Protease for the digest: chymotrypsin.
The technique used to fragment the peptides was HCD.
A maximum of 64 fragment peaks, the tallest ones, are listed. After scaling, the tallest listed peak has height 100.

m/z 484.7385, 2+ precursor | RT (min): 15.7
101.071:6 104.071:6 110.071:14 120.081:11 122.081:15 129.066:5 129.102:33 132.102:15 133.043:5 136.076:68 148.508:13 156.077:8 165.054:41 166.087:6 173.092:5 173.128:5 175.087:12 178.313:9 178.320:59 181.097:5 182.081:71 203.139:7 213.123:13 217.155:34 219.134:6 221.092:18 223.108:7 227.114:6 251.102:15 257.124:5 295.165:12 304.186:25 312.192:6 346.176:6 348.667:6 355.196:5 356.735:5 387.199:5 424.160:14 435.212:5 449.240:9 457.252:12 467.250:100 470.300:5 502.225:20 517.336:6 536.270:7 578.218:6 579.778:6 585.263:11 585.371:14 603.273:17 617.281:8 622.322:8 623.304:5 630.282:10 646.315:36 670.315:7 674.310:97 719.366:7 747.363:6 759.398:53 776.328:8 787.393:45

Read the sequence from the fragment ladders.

A precursor at m/z 484.7385 with charge 2+ means a neutral mass of 967.462 Da.

The y series is read from the C-terminus and starts from water plus a proton (19.018):
y1 182.081: +163.063 = Y
y2 295.165: +113.084 = L/I
y4 467.250: +172.085 = a gap (could be A + T, in either order)
Step from the last y ion to MH+: 501.22 = a gap (residues unknown)

b series, reading in from the N-terminus, initial value a proton (1.007):
b 387.199: +386.192 = a gap (residues unknown)
b 502.225: +115.026 = D
b 603.273: +101.048 = T
b 674.310: +71.037 = A
b 787.393: +113.083 = L/I
From the end of the b ladder to the whole peptide (MH+, less water): 163.07 = Y

Combined: [gap 386.192]DTALY. These steps give only the mass of each gap. Any L could be I.

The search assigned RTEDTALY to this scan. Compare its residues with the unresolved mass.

386.192 Da is RTE, whose residues add up to 386.191.
Its calculated mass is 967.461 Da, and the precursor gives 967.462.

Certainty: 0.99
Fragment annotation: {"136.076": "Imm-Y", "173.092": "TA internal", "182.081": "y1", "295.165": "y2", "387.199": "b3", "449.240": "y4-H2O", "467.250": "y4", "502.225": "b4", "585.263": "b5-H2O", "603.273": "b5", "646.315": "a6", "674.310": "b6", "759.398": "a7", "787.393": "b7"}